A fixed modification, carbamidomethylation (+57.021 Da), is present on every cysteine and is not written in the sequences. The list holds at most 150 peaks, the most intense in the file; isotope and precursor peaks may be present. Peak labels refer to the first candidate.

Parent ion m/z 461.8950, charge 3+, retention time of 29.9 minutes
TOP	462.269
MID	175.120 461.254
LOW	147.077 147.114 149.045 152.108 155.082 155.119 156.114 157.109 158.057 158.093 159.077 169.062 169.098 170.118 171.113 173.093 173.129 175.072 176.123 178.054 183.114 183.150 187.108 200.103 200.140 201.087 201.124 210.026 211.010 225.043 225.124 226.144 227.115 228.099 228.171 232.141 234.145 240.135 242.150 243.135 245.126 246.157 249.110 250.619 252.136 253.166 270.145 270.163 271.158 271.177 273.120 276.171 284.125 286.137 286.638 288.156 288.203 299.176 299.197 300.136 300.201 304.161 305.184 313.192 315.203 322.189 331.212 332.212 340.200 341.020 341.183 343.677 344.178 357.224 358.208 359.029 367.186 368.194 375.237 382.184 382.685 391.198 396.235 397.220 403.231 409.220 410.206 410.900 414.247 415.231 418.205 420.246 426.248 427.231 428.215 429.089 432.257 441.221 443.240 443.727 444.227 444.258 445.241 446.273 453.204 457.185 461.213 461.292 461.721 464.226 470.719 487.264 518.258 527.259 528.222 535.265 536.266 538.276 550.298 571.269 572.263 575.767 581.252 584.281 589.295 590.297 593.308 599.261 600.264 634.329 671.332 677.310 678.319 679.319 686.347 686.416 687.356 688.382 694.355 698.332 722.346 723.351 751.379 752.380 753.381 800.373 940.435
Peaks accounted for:
175.120 y1 +R
403.231 y3 +ID
518.258 y4 +D
589.295 y5 +A
686.347 y6 +P
343.677 y6^2+
173.093 b2 +AT
457.185 b4 +HM[+15.9949]
528.222 b5 +A
599.261 b6 +A
300.136 b6^2+
698.332 b7 +V
157.109 y1-H2O
158.093 y1-NH3
273.120 y2-NH3
572.263 y5-NH3
155.082 b2-H2O
464.226 b5-CH4SO
535.265 b6-CH4SO
581.252 b6-H2O
634.329 b7-CH4SO
571.269 a6
242.150 int AAV
284.125 int PAD
176.123 y1 iso1
344.178 y6^2+ iso1
536.266 b6-CH4SO iso1
590.297 y5 iso1
600.264 b6 iso1
687.356 y6 iso1
Leading candidate: ATHM[+15.9949]AAVPADIDR 99%
Mods: oxidation on M4; Monoisotopic mass: 1382.6612 Da; Precursor mass error: +1.4 ppm; Explained intensity: 12%; Organism: Chlamydomonas reinhardtii

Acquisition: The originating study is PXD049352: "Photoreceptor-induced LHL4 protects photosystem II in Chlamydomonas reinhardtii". Sample origin: Chlamydomonas reinhardtii. enzyme=trypsin. The mass spectrometer was Orbitrap Exploris 480.